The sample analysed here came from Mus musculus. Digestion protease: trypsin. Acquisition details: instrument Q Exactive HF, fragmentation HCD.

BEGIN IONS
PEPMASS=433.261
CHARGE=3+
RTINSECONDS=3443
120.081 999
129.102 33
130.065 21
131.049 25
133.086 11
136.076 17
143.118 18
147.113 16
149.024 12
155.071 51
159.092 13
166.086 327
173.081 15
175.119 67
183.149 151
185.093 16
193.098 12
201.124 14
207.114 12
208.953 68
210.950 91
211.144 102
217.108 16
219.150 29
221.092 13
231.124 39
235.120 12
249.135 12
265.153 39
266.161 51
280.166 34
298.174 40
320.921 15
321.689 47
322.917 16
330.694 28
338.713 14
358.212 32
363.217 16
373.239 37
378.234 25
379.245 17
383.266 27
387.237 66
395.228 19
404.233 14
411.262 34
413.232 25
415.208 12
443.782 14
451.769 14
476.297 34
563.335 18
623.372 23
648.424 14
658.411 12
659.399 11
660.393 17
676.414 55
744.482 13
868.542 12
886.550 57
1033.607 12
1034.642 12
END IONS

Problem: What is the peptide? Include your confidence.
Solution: KHPSLIPLFVF - 99%

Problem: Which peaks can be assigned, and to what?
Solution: imm F at 120.081, y1+ at 166.086, internal IP-CO at 183.149, internal PS at 185.093, internal SL at 201.124, internal IP at 211.144, internal HP at 235.120, b2-NH3+ at 249.135, y2+ at 265.153, b2+ at 266.161, internal PSL-H2O at 280.166, internal PSL at 298.174, b6++ at 338.713, internal PLF at 358.212, b3+ at 363.217, b7-H2O++ at 378.234, b7++ at 387.237, internal PSLI at 411.262, b8++ at 443.782, b5+ at 563.335, a6+ at 648.424, b6-H2O+ at 658.411, b6-NH3+ at 659.399, b6+ at 676.414, b8-H2O+ at 868.542, b8+ at 886.550, b9+ at 1033.607

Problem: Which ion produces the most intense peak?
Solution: m/z 120.081 represents imm F, namely the immonium ion of phenylalanine.

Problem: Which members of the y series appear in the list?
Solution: y1 and y2.